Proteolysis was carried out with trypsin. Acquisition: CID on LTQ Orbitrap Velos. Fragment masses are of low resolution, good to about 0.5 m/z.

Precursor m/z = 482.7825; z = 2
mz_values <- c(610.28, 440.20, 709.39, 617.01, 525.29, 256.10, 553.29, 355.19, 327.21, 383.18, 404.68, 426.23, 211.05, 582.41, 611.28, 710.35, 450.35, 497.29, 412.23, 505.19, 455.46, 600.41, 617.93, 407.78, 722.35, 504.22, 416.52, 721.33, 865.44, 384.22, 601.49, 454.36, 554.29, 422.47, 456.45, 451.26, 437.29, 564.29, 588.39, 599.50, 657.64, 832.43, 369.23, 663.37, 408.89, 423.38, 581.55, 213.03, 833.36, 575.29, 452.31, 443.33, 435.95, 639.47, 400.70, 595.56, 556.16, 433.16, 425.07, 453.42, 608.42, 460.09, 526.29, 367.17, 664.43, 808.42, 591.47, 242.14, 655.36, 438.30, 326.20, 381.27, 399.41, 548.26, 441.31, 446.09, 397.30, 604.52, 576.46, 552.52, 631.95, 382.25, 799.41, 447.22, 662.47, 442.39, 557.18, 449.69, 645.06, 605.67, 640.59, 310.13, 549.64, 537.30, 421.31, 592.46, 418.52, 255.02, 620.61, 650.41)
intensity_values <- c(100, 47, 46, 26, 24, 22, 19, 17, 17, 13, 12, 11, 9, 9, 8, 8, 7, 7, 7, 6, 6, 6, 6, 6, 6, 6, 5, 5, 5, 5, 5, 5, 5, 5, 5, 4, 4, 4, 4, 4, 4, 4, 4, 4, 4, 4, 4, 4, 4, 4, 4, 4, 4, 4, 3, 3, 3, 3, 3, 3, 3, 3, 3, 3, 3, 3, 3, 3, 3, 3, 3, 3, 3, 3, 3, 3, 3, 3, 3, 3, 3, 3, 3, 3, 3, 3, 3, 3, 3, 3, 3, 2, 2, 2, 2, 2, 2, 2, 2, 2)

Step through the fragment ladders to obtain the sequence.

Taking the precursor at m/z 482.7825 with its charge of 2+, we get a neutral mass of 963.550 Da.

From the C-terminus, the y series, with water plus one proton (19.018) as its origin:
y2 213.03: +194.01 = tentatively G + H, or P + P, order unknown
y3 326.20: +113.17 = L/I
y4 383.18: +56.98 = G
y5 440.20: +57.02 = G
y6 553.29: +113.09 = L/I
y7 610.28: +56.99 = G
y8 709.39: +99.11 = V
y9 808.42: +99.03 = V
y10 865.44: +57.02 = G
Interval from the last y ion to the full peptide (MH+): 99.12 = V

The b series goes from the N-terminus, and its starting value is a proton (1.007):
b? 256.10: +255.09 = tentatively R + V, order unknown
b? 355.19: +99.09 = V
b? 412.23: +57.04 = G
b? 525.29: +113.06 = L/I
b? 582.41: +57.12 = G

Putting the steps together: VGVVGLGGL<gap 194.01>. This is not a full sequence. Mass does not tell L from I, so L stands for either.

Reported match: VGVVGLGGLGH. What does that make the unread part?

GH accounts for the 194.01 gap (calc. 194.080).
Total: 963.550 Da calculated, 963.550 Da from the precursor.

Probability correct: 0.99
Fragment matches: 213.03 is y2, 256.10 is b3, 326.20 is y3, 327.21 is a4, 355.19 is b4, 383.18 is y4, 404.68 is y9 2+, 412.23 is b5, 440.20 is y5, 441.31 is y5 M+1, 525.29 is b6, 526.29 is b6 M+1, 553.29 is y6, 564.29 is b7-H2O, 582.41 is b7, 610.28 is y7, 611.28 is y7 M+1, 709.39 is y8, 710.35 is y8 M+1, 808.42 is y9, 865.44 is y10